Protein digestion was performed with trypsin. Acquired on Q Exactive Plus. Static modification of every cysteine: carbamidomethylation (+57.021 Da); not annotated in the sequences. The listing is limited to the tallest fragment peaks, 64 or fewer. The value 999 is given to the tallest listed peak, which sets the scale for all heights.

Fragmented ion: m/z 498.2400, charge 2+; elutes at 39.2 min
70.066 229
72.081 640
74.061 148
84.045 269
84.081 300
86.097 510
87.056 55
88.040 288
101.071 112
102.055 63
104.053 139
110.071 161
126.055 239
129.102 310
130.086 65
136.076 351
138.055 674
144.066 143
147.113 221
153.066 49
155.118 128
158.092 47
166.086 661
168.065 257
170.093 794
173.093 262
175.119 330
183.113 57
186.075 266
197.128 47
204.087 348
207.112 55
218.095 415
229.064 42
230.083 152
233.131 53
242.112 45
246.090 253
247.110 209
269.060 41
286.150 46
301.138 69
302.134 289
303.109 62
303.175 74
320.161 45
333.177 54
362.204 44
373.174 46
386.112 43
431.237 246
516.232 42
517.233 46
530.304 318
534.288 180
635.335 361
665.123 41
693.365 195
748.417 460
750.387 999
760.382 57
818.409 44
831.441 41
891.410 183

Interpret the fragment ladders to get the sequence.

The precursor has m/z 498.2400 and charge 2+, which gives a neutral mass of 994.465 Da.

y ions in order from the C-terminus, measured from water plus a proton (19.018):
y1 175.119: +156.101 = R
y2 303.175: +128.056 = Q
y3 431.237: +128.062 = Q
y4 530.304: +99.067 = V
y5 693.365: +163.061 = Y
y6 750.387: +57.022 = G
Whole peptide (MH+) minus the last y ion: 245.09 = a gap that fits M + N (order open)

b ions: N-terminus first, starting mass one proton (1.007):
b2 246.090: +245.083 = a gap that fits M + N (order open)
b3 303.109: +57.019 = G

Putting the steps together: <gap 245.083>GYVQQR. This is not a full sequence.

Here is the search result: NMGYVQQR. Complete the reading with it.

NM accounts for the 245.083 gap (calc. 245.083).
Calculated mass 994.465 Da; observed 994.465 Da.

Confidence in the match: high
Assignments: imm V 72.081, imm Q-NH3 84.045, a1 87.056, imm Q 101.071, imm M 104.053, imm Y 136.076, y1-NH3 158.092, y1 175.119, a2 218.095, b2-NH3 229.064, b2 246.090, y2-NH3 286.150, b3 303.109, y2 303.175, int GYV 320.161, y3 431.237, y4 530.304, y5 693.365, y6 750.387